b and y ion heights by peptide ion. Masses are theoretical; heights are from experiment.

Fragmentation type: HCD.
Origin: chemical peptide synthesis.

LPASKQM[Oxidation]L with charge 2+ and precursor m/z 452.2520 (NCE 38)
132.102|100 = y1, 211.144|190 = b2, 279.137|170 = y2, 282.181|10 = b3, 369.213|20 = b4,
386.705|90 = b7++, 395.710|549 = y7++, 407.196|260 = y3, 535.291|260 = y4, 622.323|659 = y5,
625.367|10 = b6, 693.360|999 = y6, 772.402|30 = b7, 790.413|210 = y7

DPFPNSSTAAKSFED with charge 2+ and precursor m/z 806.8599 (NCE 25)
134.045|33 = y1, 213.087|400 = b2, 263.087|133 = y2, 360.155|566 = b3, 410.156|67 = y3,
497.188|67 = y4, 625.283|133 = y5, 627.286|999 = y12++, 658.283|67 = b6, 675.820|67 = b13++,
696.320|166 = y6, 700.820|966 = y13++, 740.341|233 = b14++, 749.346|100 = y14++, 767.357|33 = y7,
868.405|100 = y8, 955.437|133 = y9, 988.437|133 = b10, 1042.469|133 = y10, 1116.532|67 = b11,
1156.512|166 = y11, 1253.564|899 = y12, 1400.633|67 = y13

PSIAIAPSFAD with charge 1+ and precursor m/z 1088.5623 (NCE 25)
185.092|30 = b2, 298.176|80 = b3, 352.150|30 = y3, 369.213|330 = b4, 482.297|300 = b5,
536.235|999 = y5, 553.334|659 = b6, 607.272|639 = y6, 650.387|50 = b7, 720.356|70 = y7,
737.419|50 = b8, 791.393|40 = y8, 884.488|130 = b9, 904.477|20 = y9, 955.525|130 = b10

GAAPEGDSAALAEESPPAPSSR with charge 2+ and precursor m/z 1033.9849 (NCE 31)
129.066|40 = b2, 175.119|50 = y1, 200.103|40 = b3, 262.151|20 = y2, 297.156|30 = b4,
349.183|20 = y3, 426.198|20 = b5, 446.236|420 = y4, 483.220|10 = b6, 517.273|40 = y5,
598.247|20 = b7, 614.326|150 = y6, 685.279|40 = b8, 711.378|999 = y7, 756.316|60 = b9,
798.410|420 = y8, 827.353|70 = b10, 927.453|270 = y9, 934.437|320 = y19++, 940.437|60 = b11,
969.956|50 = y20++, 1011.474|20 = b12, 1056.496|420 = y10, 1127.533|779 = y11, 1140.517|10 = b13,
1240.617|509 = y12, 1311.654|480 = y13, 1356.591|20 = b15, 1382.691|230 = y14, 1469.723|220 = y15,
1584.750|70 = y16, 1641.771|170 = y17, 1770.814|50 = y18, 1867.867|60 = y19